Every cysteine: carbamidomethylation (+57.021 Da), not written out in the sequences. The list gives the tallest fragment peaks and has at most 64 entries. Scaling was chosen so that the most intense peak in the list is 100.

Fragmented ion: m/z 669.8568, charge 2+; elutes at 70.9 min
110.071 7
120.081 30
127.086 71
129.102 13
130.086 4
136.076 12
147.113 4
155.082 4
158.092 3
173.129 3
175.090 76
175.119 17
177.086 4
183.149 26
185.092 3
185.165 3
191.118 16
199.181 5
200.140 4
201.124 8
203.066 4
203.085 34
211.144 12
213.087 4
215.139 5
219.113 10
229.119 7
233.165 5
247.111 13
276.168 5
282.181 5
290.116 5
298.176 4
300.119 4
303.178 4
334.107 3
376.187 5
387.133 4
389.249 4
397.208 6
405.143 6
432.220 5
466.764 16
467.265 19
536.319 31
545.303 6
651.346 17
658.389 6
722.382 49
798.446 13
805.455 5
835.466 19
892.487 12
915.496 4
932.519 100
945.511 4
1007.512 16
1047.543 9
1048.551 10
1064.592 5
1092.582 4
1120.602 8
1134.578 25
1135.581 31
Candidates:
  AFLDSFLIEQR - secure, 99%
Formula: C62H95N15O18
Mass error: +0.8 ppm
Explained intensity: 16%
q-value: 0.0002
Peptide ends: one end was not made by the enzyme
Residues whose order the peaks leave open: A1-F2
Fragment matches:
120.081,imm(F)
158.092,y1-NH3
175.119,y1
191.118,a2
219.113,b2
303.178,y2
432.220,y3
545.303,y4
658.389,y5
805.455,y6
892.487,y7
1007.512,y8
1120.602,y9

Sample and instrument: Enzymatic digestion was performed using trypsin. Spectra from Orbitrap Exploris 480, fragmentation method HCD.